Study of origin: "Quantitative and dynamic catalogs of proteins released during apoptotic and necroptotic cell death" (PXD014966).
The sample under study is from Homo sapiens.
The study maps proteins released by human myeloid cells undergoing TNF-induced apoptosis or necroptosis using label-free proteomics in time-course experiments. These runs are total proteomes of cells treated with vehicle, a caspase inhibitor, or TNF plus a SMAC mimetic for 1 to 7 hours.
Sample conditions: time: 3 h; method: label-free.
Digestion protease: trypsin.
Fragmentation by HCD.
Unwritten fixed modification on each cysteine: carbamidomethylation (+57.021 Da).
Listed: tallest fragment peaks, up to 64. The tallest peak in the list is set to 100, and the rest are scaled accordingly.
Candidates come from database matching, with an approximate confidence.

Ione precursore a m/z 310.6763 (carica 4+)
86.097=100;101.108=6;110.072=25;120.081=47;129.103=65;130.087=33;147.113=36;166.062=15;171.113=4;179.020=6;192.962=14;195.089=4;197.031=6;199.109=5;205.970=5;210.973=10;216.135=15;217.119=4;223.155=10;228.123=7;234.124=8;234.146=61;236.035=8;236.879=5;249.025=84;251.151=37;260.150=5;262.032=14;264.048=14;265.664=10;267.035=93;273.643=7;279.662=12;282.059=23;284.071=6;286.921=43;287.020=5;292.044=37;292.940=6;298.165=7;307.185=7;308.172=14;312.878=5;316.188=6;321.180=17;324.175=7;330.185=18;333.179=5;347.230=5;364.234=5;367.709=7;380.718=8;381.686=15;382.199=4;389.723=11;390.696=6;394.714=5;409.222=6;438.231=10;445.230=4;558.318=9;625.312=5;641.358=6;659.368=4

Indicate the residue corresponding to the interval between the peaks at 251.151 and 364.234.
Taking the difference yields 113.083, in agreement with leucine or isoleucine (L/I), residue mass 113.084.

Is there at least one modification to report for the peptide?
No, none to report.

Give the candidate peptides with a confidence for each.
1. LHLGHTFSLSK, probability 0.99

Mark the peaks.
y1 at 147.113, y2 at 234.146, y3 at 347.230, b2 at 251.151, b3 at 364.234, b5 at 558.318, b5++ at 279.662, b6 at 659.368, b6++ at 330.185, y1-H2O at 129.103, y1-NH3 at 130.087, y2-H2O at 216.135, y2-NH3 at 217.119, y6-NH3++ at 333.179, b6-H2O at 641.358, b6-H2O++ at 321.180, b7-H2O++ at 394.714, b8-H2O++ at 438.231, a2 at 223.155, internal LG at 171.113, internal GH at 195.089, internal HLG at 308.172, internal LGHT at 409.222, internal HLGH at 445.230, imm. L/I at 86.097, imm. K at 101.108, imm. H at 110.072, imm. F at 120.081